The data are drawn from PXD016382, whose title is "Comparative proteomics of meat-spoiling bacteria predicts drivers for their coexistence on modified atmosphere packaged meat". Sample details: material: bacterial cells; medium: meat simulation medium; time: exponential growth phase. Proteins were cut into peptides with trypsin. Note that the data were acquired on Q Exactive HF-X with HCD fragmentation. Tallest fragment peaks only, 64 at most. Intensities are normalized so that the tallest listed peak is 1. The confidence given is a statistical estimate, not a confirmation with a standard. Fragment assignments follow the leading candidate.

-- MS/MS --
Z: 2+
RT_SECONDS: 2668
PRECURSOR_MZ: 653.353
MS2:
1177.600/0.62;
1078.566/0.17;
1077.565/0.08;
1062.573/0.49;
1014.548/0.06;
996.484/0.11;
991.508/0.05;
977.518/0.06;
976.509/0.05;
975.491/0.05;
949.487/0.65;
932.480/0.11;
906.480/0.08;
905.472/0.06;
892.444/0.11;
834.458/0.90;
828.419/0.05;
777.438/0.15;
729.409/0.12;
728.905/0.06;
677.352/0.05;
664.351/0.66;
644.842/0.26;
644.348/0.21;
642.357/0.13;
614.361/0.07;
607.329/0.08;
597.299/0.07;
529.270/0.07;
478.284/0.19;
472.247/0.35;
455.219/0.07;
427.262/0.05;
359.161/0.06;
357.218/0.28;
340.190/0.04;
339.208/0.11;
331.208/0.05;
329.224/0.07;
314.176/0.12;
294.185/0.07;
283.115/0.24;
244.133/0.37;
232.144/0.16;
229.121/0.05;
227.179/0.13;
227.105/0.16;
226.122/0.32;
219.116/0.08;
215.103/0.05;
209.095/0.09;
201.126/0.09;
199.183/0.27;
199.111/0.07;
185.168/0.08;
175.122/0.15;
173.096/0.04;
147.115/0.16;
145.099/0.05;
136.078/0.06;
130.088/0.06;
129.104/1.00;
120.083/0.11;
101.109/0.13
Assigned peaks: y(1) +R (175.122); y(2) +G (232.144); y(4) +FV (478.284); y(5) +E (607.329); y(6) +G (664.351); y(7) +L (777.438); y(8) +G (834.458); y(9) +D (949.487); y(10) +I (1062.573); y(11) +D (1177.600); b(2) +KD (244.133); b(3) +I (357.218); b(4) +D (472.247); b(5) +G (529.270); b(6) +L (642.357); b(8) +GE (828.419); b(9) +F (975.491); b(2)-18 (226.122); b(2)-17 (227.105); b(3)-18 (339.208); b(3)-17 (340.190); b(4)-17 (455.219); a(1) (101.109); a(3) (329.224); a(6) (614.361); precursor-18^2+ (644.348); precursor-17^2+ (644.842); DI-28 internal (201.126); DI internal (229.121); Imm-F (120.083)
First choice: KDIDGLGEFVGR
Estimated probability: 99%
Modified residues: none; Formula: C57H92N16O19; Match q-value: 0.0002; Source protein: Aspartate--tRNA ligase (aspS, A0AAW8RAH5); Protein positions: 338-349